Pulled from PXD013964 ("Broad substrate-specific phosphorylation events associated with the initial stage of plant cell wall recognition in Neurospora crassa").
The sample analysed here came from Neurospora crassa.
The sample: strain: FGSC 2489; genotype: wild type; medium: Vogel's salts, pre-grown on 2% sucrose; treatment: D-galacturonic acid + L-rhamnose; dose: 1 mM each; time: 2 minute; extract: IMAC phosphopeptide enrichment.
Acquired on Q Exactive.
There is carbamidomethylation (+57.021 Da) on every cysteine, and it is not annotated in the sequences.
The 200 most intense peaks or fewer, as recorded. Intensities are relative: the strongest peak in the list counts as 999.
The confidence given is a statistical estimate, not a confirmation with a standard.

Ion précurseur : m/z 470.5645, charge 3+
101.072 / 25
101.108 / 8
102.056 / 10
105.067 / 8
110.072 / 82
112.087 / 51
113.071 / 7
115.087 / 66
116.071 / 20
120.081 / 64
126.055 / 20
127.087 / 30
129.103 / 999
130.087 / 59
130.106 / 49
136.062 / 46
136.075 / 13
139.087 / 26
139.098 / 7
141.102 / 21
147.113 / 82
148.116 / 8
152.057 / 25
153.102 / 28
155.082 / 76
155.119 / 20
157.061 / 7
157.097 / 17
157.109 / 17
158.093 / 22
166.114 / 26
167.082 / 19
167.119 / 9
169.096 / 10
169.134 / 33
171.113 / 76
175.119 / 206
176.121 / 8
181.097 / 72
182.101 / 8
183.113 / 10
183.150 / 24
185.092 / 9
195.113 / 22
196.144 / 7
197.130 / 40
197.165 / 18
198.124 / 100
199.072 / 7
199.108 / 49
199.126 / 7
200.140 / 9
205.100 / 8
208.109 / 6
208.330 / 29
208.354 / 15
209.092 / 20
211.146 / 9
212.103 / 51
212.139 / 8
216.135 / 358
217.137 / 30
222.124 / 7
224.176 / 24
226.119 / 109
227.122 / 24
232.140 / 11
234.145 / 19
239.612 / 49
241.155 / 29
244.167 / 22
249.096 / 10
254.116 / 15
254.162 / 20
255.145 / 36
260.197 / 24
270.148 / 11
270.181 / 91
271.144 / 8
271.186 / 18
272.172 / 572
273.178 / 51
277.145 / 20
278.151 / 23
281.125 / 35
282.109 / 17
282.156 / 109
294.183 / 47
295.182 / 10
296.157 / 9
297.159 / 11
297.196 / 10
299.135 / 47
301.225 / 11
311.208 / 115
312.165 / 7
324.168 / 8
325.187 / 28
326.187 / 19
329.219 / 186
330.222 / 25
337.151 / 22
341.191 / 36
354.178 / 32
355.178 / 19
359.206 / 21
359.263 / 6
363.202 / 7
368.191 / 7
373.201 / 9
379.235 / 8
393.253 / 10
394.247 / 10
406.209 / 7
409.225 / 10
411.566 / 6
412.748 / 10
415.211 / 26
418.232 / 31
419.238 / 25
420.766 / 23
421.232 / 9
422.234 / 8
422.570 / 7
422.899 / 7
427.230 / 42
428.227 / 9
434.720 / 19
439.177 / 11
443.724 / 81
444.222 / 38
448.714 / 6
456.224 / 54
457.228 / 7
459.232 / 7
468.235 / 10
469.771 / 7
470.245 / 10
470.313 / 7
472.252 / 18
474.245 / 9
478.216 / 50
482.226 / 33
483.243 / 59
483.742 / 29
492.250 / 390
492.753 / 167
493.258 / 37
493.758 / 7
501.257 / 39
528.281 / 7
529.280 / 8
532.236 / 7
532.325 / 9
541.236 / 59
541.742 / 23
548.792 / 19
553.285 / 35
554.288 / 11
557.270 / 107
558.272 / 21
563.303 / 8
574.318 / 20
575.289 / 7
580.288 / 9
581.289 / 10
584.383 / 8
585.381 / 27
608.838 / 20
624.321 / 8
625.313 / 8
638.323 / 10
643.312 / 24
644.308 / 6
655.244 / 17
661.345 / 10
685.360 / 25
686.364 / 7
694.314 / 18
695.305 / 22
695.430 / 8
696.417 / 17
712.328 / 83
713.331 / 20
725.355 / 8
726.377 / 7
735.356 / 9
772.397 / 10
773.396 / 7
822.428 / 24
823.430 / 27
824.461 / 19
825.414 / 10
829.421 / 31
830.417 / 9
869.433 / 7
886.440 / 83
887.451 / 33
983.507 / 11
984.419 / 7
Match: SKIPGGSKTDS(+79.97)PR [0.90]; SKIPGGSKT(+79.97)DSPR [0.10]
Modified residues: phosphorylation on S11
Chemical formula: C55H97N18O23P
Precursor mass error: +0.4 ppm
Stretches of unproven order: S1-K2, G5-K8, T9-S11
Fragment matches for the leading candidate: y1 at 175.119 | y2 at 272.172 | y5 at 655.244 | y9 at 984.419 | y10++ at 541.236 | b2 at 216.135 | b3 at 329.219 | y1-H2O at 157.109 | y1-NH3 at 158.093 | y2-H2O at 254.162 | y2-NH3 at 255.145 | y3-H3PO4 at 341.191 | y4-H3PO4 at 456.224 | y5-H3PO4 at 557.270 | y6-H3PO4 at 685.360 | y7-H3PO4 at 772.397 | y8-H3PO4 at 829.421 | y8-H3PO4++ at 415.211 | y9-H3PO4 at 886.440 | y9-H3PO4++ at 443.724 | y10-H3PO4++ at 492.250 | y10-H2O++ at 532.236 | y11-H3PO4++ at 548.792 | b2-H2O at 198.124 | b2-NH3 at 199.108 | b3-H2O at 311.208 | a3 at 301.225 | int(PG-CO) at 127.087 | int(PG) at 155.082 | int(IP-CO) at 183.150 | int(IP) at 211.146 | int(PGG) at 212.103 | int(PGGS) at 299.135 | int(IPGG) at 325.187 | int(PGGSK) at 427.230 | int(PGGSKT) at 528.281 | immonium K at 101.108 | immonium R-NH3 at 112.087 | y1 13C at 176.121 | b2-H2O 13C at 199.126 | b2 13C at 217.137 | y2 13C at 273.178 | b3 13C at 330.222 | int(PGGSK) 13C at 428.227 | y9-H3PO4++ 13C at 444.222 | y4-H3PO4 13C at 457.228 | y10-H3PO4++ 13C at 492.753 | y10-H3PO4++ 13C2 at 493.258 | y10-H3PO4++ 13C3 at 493.758 | y10++ 13C at 541.742 | y5-H3PO4 13C at 558.272 | y6-H3PO4 13C at 686.364 | y7-H3PO4 13C at 773.396 | y8-H3PO4 13C at 830.417 | y9-H3PO4 13C at 887.451